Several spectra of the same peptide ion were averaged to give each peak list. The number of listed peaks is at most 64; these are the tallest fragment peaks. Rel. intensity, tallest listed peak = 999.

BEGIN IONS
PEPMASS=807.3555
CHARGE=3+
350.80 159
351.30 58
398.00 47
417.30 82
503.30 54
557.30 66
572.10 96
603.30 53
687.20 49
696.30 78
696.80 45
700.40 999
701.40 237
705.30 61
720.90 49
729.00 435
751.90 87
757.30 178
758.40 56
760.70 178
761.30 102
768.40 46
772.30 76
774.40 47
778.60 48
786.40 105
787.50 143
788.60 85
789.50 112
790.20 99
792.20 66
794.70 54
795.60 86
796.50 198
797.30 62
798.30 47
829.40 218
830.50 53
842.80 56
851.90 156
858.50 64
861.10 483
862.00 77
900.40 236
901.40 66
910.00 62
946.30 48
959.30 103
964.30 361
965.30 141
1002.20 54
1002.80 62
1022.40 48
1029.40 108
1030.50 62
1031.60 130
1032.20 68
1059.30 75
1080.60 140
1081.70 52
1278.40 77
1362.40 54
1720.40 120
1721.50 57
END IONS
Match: ASTVGSSDSGDPGC[Carbamidomethyl]LEAEPGELER (prob. 99%)
PTMs: carbamidomethylation on C14; Molecular formula: C96H154N28O43S; Matched intensity: 70%; Bonds covered: 13 of 23; Protein match: Myosin phosphatase Rho-interacting protein (Mprip, Q9ERE6); Residues: 563-586; Species: Rattus norvegicus; Residues whose order the peaks leave open: A1-V4, G5-S6, S7-D8, P12-C14, G20-E21, L22-R24
Labelled peaks: y3 = 417.30 | y5 = 603.30 | y6 = 700.40 | y6++ = 350.80 | y7 = 829.40 | y8 = 900.40 | y9 = 1029.40 | y13++ = 729.00 | y14++ = 786.40 | y16++ = 858.50 | y18++ = 959.30 | y20++ = 1031.60 | b6 = 503.30 | b8 = 705.30 | b9 = 792.20 | b11 = 964.30 | b14 = 1278.40 | b15++ = 696.30 | b16++ = 760.70 | b17++ = 796.50 | b18++ = 861.10 | y20-H2O++ = 1022.40 | b11-H2O = 946.30 | b16-H2O++ = 751.90 | b17-H2O++ = 787.50 | b18-H2O++ = 851.90 | y10++ or b7-H2O = 572.10 | y6 13C = 701.40 | y7 13C = 830.50 | y8 13C = 901.40 | b11 13C = 965.30 | y9 13C = 1030.50

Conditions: Sample organism: Rattus norvegicus. Fragmentation by CID. Fragment m/z values are accurate only to about 0.5.